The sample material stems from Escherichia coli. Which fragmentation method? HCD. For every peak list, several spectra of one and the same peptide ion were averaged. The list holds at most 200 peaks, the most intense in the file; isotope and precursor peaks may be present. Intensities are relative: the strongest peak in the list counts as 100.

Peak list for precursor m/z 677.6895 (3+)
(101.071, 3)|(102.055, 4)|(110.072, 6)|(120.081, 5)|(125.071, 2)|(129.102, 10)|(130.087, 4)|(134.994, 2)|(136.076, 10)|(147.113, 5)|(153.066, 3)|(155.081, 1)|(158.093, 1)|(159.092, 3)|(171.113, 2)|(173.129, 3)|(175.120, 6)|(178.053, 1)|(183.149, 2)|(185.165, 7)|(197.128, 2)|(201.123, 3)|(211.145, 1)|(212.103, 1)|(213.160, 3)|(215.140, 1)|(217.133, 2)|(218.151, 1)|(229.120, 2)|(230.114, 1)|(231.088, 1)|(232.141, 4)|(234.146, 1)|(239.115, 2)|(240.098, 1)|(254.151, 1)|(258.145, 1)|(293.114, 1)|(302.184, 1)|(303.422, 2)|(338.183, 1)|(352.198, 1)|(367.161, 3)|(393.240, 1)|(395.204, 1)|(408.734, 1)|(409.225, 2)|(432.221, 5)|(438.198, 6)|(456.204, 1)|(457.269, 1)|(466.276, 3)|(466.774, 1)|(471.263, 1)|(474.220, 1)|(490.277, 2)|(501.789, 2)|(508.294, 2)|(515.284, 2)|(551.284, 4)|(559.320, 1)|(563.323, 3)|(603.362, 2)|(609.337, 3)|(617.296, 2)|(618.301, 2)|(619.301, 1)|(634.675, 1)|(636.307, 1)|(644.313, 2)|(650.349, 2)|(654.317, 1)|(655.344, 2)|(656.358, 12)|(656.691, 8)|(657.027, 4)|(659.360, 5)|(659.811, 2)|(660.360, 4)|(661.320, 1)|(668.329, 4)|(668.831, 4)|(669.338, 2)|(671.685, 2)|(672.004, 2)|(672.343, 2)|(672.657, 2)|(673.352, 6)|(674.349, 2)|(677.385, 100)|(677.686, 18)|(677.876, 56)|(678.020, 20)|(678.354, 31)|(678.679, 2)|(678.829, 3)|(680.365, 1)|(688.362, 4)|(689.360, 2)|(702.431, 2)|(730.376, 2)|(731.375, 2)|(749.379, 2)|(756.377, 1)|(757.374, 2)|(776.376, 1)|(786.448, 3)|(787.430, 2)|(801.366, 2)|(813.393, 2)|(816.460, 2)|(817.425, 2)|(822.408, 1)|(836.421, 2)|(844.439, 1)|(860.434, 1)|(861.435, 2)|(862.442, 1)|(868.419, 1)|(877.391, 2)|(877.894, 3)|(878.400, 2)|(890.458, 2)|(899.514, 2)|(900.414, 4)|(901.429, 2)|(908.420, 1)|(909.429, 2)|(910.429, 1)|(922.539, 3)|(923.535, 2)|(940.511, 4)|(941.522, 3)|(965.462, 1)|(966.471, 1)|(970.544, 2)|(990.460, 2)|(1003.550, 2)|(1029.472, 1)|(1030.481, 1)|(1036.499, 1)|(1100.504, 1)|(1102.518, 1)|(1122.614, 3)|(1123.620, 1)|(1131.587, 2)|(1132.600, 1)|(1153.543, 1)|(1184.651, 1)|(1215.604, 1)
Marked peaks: 101.071 [immonium Q] | 102.055 [a1] | 158.093 [y1-NH3] | 175.120 [y1] | 408.734 [y7(2+)] | 559.320 [y5] | 609.337 [b5-NH3] | 634.675 [y16(3+)] | 656.358 [precursor-CH4SO(3+)] | 656.691 [precursor-CH4SO(3+)+i] | 657.027 [precursor-CH4SO(3+)+2i] | 671.685 [precursor-H2O(3+)] | 677.686 [precursor(3+)] | 678.020 [precursor(3+)+i] | 678.354 [precursor(3+)+2i] | 678.679 [precursor(3+)+3i] | 680.365 [b6-NH3] | 688.362 [y6] | 689.360 [y6+i] | 816.460 [y7] | 844.439 [b7] | 1102.518 [b9] | 1215.604 [b10]
Peptide call: ERIVQAM[Oxidation]EEIKEELAAR - 0.90
Molecular formula: C85H147N25O30S; Theoretical neutral mass: 2030.0466 Da; Matched intensity: 23%; Protein's organism: Escherichia coli; Order not fixed by the main ion series: R2-M7, E13-A16